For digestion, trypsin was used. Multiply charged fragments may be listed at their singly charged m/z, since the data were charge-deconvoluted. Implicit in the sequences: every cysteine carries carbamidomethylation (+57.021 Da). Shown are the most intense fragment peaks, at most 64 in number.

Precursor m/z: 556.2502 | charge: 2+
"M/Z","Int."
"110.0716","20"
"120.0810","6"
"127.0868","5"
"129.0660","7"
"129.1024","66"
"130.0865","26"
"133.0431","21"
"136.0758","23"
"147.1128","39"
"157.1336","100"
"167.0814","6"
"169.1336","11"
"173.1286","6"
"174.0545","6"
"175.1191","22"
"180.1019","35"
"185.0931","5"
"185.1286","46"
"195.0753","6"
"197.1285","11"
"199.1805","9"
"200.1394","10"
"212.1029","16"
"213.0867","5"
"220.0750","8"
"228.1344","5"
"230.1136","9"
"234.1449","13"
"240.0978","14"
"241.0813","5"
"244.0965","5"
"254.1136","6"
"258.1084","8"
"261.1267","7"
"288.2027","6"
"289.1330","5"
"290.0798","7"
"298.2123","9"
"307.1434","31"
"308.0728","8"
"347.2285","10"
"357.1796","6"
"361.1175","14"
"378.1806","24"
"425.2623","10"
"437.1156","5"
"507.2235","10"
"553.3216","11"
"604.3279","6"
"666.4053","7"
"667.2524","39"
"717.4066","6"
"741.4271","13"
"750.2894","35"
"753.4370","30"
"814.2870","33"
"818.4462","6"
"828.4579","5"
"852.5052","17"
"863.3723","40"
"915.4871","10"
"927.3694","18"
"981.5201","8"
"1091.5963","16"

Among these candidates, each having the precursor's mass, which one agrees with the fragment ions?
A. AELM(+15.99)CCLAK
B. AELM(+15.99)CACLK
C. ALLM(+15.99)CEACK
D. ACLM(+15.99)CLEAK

Best fit: C
A count of matched b and y ions gives 1 for A, 1 for B, 10 for C and 1 for D.

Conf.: 0.99
Explained peaks:
mz,ion
157.1336,a2
129.1024,y1-H2O
185.1286,b2
863.3723,y7-CH4SO
667.2524,y5
147.1128,y1
750.2894,y6-CH4SO
814.2870,y6
307.1434,y2
130.0865,y1-NH3
378.1806,y3
133.0431,C(cam) immonium
927.3694,y7
361.1175,internal CEA
507.2235,y4
298.2123,b3
254.1136,y4++
437.1156,internal M(+15.99)CE
289.1330,y2-H2O